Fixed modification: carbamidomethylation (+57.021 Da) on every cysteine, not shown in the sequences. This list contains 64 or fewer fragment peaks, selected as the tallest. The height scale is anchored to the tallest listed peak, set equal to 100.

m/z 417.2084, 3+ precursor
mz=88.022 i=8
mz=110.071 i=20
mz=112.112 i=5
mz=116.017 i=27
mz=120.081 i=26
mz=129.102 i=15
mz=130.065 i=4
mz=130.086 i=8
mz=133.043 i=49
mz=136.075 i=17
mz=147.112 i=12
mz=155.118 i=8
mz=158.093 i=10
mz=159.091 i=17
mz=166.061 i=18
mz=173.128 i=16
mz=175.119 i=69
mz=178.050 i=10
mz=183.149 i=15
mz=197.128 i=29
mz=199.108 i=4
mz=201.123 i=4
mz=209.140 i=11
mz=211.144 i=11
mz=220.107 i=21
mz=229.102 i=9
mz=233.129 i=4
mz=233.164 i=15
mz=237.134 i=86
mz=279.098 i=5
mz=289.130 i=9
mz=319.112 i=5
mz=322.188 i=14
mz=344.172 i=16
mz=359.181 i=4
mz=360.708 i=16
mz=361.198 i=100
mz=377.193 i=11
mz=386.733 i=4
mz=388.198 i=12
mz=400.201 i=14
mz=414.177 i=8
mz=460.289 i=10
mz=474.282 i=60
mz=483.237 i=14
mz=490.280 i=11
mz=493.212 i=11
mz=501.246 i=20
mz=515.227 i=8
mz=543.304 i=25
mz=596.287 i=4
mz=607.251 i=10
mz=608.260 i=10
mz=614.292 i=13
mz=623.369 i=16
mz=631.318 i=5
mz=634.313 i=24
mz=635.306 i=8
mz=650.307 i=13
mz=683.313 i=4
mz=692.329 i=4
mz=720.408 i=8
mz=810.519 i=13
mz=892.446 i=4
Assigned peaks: y1 +R at 175.12, y2 +W(ox) at 377.19, y3 +I at 490.28, y4 +C at 650.31, b2 +VH at 237.13, b3 +Y at 400.20, b4 +T at 501.25, y1-NH3 at 158.09, y2-H2O at 359.18, b4-H2O at 483.24, a2 at 209.14, imm(H) at 110.07, imm(C(cam)) at 133.04, imm(Y) at 136.08, imm(W) at 159.09
Leading candidate: VHYTVCIW(ox)R
Estimated confidence: 0.40
Alternatives: something unlisted [0.60]
Measured neutral mass: 1248.603 Da

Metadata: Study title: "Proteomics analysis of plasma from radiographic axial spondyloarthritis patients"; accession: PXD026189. In terms of species, the sample is from Homo sapiens. Plasma depleted of six abundant proteins (Hu6 affinity cartridge), short SDS-PAGE migration, single band excised, trypsin digestion, label-free LC-MS/MS on Q Exactive HF. Conditions of this sample: material: depleted plasma; treatment: adalimumab; clinical group: axial spondyloarthritis, non-responder. Protein digestion was performed with trypsin. MS/MS acquired on Q Exactive HF.